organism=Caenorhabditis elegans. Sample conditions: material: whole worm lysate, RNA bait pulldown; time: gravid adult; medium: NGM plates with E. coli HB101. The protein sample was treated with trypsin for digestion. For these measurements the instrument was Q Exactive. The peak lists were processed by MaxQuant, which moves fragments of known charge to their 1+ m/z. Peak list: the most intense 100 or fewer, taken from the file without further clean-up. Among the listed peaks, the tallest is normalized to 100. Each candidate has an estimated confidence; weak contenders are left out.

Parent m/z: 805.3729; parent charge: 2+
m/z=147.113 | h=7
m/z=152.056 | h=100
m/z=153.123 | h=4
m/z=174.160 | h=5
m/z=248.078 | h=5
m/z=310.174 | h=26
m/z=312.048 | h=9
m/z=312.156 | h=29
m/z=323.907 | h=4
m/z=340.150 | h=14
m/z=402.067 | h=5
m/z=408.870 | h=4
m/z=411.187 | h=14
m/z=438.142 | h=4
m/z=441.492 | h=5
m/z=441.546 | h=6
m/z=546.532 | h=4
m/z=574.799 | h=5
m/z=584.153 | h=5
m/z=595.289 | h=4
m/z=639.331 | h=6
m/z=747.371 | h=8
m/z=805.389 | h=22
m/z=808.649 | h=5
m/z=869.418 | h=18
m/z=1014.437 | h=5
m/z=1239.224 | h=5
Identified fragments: 147.113 is y(1), 310.174 is y(2), 639.331 is y(5), 869.418 is y(7), 340.150 is b(3), 411.187 is b(4), 312.156 is a(3)
Plausible peptides:
- (-17.03)-QDIAGC(+57.02)LTETEVYK: highly likely, 90%
Modified residues: cyclisation to pyroglutamate on the N-terminus and carbamidomethylation on C6
Molecular formula: C69H108N16O26S
Error: -1.8 ppm
Intensity explained: 35%
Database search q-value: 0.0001
From protein: ADP-ribosylation factor-like protein 1 (arl-1, Q20758)
Residues whose order the peaks leave open: Q1-I3, G5-L7, T8-E9, T10-V12